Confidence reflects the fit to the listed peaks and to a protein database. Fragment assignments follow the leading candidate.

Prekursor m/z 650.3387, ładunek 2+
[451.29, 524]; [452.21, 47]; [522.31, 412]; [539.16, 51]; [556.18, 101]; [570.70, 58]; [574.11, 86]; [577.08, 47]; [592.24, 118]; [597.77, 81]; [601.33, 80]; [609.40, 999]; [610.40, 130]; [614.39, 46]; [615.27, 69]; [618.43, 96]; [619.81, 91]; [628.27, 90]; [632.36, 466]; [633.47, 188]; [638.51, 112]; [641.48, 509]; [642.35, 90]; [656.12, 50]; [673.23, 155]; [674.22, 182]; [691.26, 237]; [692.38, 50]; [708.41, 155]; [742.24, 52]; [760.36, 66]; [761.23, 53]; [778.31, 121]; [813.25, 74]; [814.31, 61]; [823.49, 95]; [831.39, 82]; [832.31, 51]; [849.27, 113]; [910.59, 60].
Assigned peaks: 451.29 -> y1, 452.21 -> y1 M+1, 522.31 -> y2, 556.18 -> y8++, 574.11 -> b6-H2O, 592.24 -> b6, 609.40 -> y3, 610.40 -> y3 M+1, 641.48 -> p-H2O++, 673.23 -> b7-H2O, 674.22 -> b7-NH3, 691.26 -> b7, 692.38 -> b7 M+1, 708.41 -> y4, 760.36 -> b8-H2O, 778.31 -> b8, 823.49 -> y5, 831.39 -> b9-H2O, 849.27 -> b9, 910.59 -> y6
Ranking:
1. STNSSDVSAK(tmtpro) [0.99]
Mods: a TMTpro tag on K10 | Formula: C46[13C]7H91N13[15N]2O22 | Monoisotopic mass: 1298.6639 Da | Error: -0.8 ppm | Share of listed intensity explained: 69% | Cleavages seen: 7 of 9 | Source protein: WD repeat and HMG-box DNA-binding protein 1 (WDHD1, O75717) | Precursor neutral mass: 1298.663 Da | Order not shown by the fragments: S1-T2, N3-S4

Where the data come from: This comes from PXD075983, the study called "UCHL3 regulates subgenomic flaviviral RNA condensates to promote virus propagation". Sample organism: Homo sapiens. The sample: strain: HEK293; material: streptavidin pulldown of cell lysate; extract: biotinylated proteins (BASU proximity labelling, streptavidin enrichment); mixed conditions: ZIKV sfRNA-BoxB or control RNA motif, Zika virus or mock infection. Enzyme used for proteolysis: trypsin. The spectra come from Q Exactive HF, and fragmentation was by CID. Fragment tolerance: 0.5 m/z.